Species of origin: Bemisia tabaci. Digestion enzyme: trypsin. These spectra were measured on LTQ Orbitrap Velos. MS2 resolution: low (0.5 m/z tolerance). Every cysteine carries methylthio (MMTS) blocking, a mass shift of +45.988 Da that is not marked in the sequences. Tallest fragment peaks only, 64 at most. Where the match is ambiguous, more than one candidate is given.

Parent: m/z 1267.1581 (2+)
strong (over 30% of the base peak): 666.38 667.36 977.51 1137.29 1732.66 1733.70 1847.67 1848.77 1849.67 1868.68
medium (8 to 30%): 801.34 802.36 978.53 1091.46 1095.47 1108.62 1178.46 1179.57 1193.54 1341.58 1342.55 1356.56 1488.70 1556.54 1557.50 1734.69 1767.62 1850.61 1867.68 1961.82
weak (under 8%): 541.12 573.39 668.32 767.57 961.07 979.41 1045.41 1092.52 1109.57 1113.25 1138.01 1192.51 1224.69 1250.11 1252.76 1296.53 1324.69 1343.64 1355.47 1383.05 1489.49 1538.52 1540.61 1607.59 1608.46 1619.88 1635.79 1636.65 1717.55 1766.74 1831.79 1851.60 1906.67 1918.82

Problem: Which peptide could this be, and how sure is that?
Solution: FIGPSAIDPFFYSNPLTPLSPPR
Match confidence: 0.99

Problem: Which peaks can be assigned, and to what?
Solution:
m/z 573.39: b6
m/z 666.38: y6
m/z 667.36: y6 13C
m/z 801.34: b8
m/z 802.36: b8 13C
m/z 977.51: y9
m/z 978.53: y9 13C
m/z 1045.41: b10
m/z 1091.46: y10
m/z 1092.52: y10 13C
m/z 1108.62: y20 2+
m/z 1137.29: y21 2+
m/z 1178.46: y11
m/z 1179.57: y11 13C
m/z 1192.51: b11
m/z 1193.54: y22 2+
m/z 1341.58: y12
m/z 1342.55: y12 13C
m/z 1355.47: b12
m/z 1488.70: y13
m/z 1538.52: b14-H2O
m/z 1556.54: b14
m/z 1557.50: b14 13C
m/z 1636.65: b15-NH3
m/z 1732.66: y15
m/z 1733.70: y15 13C
m/z 1766.74: b16
m/z 1847.67: y16
m/z 1848.77: y16 13C
m/z 1867.68: b17
m/z 1868.68: b17 13C

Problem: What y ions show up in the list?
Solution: y6, y9, y10, y11, y12, y13, y15, y16, y20, y21 and y22.